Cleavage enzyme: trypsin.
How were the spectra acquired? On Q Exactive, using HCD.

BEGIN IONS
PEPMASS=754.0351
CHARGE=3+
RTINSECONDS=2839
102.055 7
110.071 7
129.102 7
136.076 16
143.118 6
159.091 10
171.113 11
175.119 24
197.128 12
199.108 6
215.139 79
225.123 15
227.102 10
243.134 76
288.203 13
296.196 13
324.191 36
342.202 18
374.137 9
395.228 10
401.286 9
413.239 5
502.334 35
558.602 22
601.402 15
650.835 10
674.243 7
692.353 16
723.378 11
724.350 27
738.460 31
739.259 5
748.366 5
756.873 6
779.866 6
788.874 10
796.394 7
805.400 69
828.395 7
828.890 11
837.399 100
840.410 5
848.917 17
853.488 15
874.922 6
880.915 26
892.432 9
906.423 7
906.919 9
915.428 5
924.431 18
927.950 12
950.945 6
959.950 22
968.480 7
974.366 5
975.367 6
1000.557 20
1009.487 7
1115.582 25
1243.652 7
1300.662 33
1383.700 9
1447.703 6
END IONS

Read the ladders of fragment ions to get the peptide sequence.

The precursor at m/z 754.0351, charge 3+, has a neutral mass of 2259.083 Da.

The y series goes from the C-terminus, and its starting value is water plus a proton (19.018):
y1 175.119: +156.101 = R
y2 288.203: +113.084 = L/I
y3 401.286: +113.083 = L/I
y4 502.334: +101.048 = T
y5 601.402: +99.068 = V
y6 738.460: +137.058 = H
y7 853.488: +115.028 = D
y8 1000.557: +147.069 = F
y9 1115.582: +115.025 = D
y10 1243.652: +128.070 = Q
y11 1300.662: +57.010 = G
y12 1447.703: +147.041 = M(+15.99)
Last y ion to MH+: 812.39 = residues left unassigned

b series, N-terminal residue first, counted from a proton (1.007):
b2 243.134: +242.127 = maybe E + L/I, or K + N; order not shown
b3 342.202: +99.068 = V
b4 413.239: +71.037 = A

Given the precursor mass, the b ion at 413.239 and the y ion at 1447.703 break bonds that are 400.16 apart: residues left unassigned

Sequence with mass gaps: [242.127]VA[400.16]M(ox)GQDFDHVTLLR. L stands for leucine or isoleucine, which have the same mass.

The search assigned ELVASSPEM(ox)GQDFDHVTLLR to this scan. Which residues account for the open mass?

242.127 = EL (calculated 242.127)
400.16 = SSPE (calculated 400.159)
The peptide's calculated mass is 2259.084 Da.

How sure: almost certain, 99%
Ion assignments: 102.055 -> a1, 110.071 -> imm(H), 143.118 -> internal VA-28, 171.113 -> internal VA, 175.119 -> y1, 199.108 -> internal PE-28, 215.139 -> a2, 225.123 -> b2-18, 227.102 -> internal PE, 243.134 -> b2, 288.203 -> y2, 324.191 -> b3-18, 342.202 -> b3, 374.137 -> internal PEM(ox), 395.228 -> b4-18, 401.286 -> y3, 413.239 -> b4, 502.334 -> y4, 601.402 -> y5, 650.835 -> y11^2, 674.243 -> internal PEM(ox)GQD, 692.353 -> y12-64^2, 724.350 -> y12^2, 738.460 -> y6, 748.366 -> p-17^3, 756.873 -> y13-64^2, 779.866 -> y13-18^2, 788.874 -> y13^2, 805.400 -> y14-64^2, 828.395 -> y14-18^2, 828.890 -> y14-17^2, 837.399 -> y14^2, 848.917 -> y15-64^2, 853.488 -> y7, 880.915 -> y15^2, 892.432 -> y16-64^2, 915.428 -> y16-18^2, 924.431 -> y16^2, 927.950 -> y17-64^2, 950.945 -> y17-18^2, 959.950 -> y17^2, 1000.557 -> y8, 1009.487 -> y18^2, 1115.582 -> y9, 1243.652 -> y10, 1300.662 -> y11, 1383.700 -> y12-64, 1447.703 -> y12